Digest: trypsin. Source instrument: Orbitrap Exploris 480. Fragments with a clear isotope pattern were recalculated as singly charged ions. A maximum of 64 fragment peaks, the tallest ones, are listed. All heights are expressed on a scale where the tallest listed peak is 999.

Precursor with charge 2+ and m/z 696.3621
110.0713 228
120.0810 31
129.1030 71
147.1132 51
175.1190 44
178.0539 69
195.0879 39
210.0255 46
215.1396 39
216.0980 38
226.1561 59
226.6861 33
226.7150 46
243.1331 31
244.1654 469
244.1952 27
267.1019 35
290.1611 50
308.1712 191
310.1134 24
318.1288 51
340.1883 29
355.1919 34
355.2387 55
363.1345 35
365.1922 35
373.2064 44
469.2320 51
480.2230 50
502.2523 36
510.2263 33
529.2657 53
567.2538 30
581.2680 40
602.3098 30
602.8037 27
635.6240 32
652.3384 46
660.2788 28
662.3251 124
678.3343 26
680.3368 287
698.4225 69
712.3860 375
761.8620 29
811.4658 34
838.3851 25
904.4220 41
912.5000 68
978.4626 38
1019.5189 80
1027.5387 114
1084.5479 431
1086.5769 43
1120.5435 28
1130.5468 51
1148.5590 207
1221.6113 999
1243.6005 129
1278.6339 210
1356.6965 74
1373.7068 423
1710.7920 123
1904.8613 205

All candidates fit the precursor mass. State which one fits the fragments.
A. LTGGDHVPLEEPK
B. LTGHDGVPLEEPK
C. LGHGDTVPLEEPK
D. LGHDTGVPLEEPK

C, namely LGHGDTVPLEEPK.

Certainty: 99%
Peaks accounted for:
110.0713  H immonium
129.1030  y(1)-H2O
147.1132  y(1)
195.0879  internal GH
215.1396  internal LE-CO
226.1561  y(2)-H2O
243.1331  internal LE
244.1654  y(2)
290.1611  b(3)-H2O
308.1712  b(3)
310.1134  internal HGD
340.1883  internal PLE
355.1919  y(3)-H2O
365.1922  b(4)
373.2064  y(3)
469.2320  internal PLEE
480.2230  b(5)
502.2523  y(4)
581.2680  b(6)
602.3098  y(11)-H2O++
602.8037  y(11)-NH3++
652.3384  a(7)
662.3251  b(7)-H2O
680.3368  b(7)
712.3860  y(6)
811.4658  y(7)
912.5000  y(8)
1019.5189  b(10)
1027.5387  y(9)
1084.5479  y(10)
1130.5468  b(11)-H2O
1148.5590  b(11)
1221.6113  y(11)
1278.6339  y(12)